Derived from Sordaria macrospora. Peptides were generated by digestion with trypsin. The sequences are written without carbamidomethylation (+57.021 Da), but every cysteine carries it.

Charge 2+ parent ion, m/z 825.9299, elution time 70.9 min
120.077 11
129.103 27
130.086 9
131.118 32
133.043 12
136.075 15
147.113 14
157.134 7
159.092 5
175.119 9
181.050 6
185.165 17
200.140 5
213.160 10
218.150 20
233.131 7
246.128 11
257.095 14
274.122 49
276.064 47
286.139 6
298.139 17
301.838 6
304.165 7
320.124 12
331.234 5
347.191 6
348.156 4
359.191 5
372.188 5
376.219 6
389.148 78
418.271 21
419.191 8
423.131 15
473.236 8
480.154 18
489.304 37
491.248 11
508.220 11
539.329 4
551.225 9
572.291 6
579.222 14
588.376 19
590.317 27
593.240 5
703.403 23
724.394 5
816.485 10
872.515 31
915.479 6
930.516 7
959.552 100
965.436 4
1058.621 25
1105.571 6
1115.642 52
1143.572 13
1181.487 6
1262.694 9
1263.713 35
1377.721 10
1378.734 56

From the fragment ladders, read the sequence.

Charge 2+ and m/z 825.9299 put the neutral mass of the precursor at 1649.845 Da.

Reading from the C-terminal end, the y series starts at water plus a proton (19.018):
y1 147.113: +128.095 = K
y2 218.150: +71.037 = A
y3 331.234: +113.084 = L/I
y4 418.271: +87.037 = S
y5 489.304: +71.033 = A
y6 588.376: +99.072 = V
y 872.515: +284.139 = perhaps F + H (order unknown)
y 959.552: +87.037 = S
y 1058.621: +99.069 = V
y 1115.642: +57.021 = G
Subtracting the last y ion from MH+: 535.21 = a stretch of undetermined residues

b series (read from the N-terminus; start 1.007, a proton):
b2 274.122: +273.115 = perhaps C(+57.02) + L/I, or S + W (order unknown)
b3 389.148: +115.026 = D
b5 593.240: +204.092 = perhaps F + G (order unknown)

Given the precursor mass, the b ion at 389.148 and the y ion at 1115.642 break bonds that are 147.07 apart: F

Reading, N- to C-terminus: [273.115 Da]DFGVS[284.139 Da]VASLAK (unresolved stretches are given as masses). L = Leu or Ile.

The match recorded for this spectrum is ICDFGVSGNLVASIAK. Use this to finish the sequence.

273.115 Da is IC(cam), whose residues add up to 273.115.
284.139 Da is GNL, whose residues add up to 284.148.
Whole peptide: calculated 1649.845 Da, measured 1649.845.

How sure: 99%
Explained peaks: y1+ +K = 147.113, y2+ +A = 218.150, y3+ +I = 331.234, y4+ +S = 418.271, y5+ +A = 489.304, y6+ +V = 588.376, y9+ +GNL = 872.515, y10+ +S = 959.552, y11+ +V = 1058.621, y12+ +G = 1115.642, b2+ +IC = 274.122, b3+ +D = 389.148, b5+ +FG = 593.240, y1-H2O+ = 129.103, y1-NH3+ = 130.086, y2-H2O+ = 200.140, a2+ = 246.128, int(LV-CO) = 185.165, int(LV) = 213.160, int(CD) = 276.064, int(FGV) = 304.165, int(DFG) = 320.124, int(SGNL) = 372.188, int(DFGV) = 419.191, int(CDF) = 423.131, int(CDFG) = 480.154, immonium C(cam) = 133.043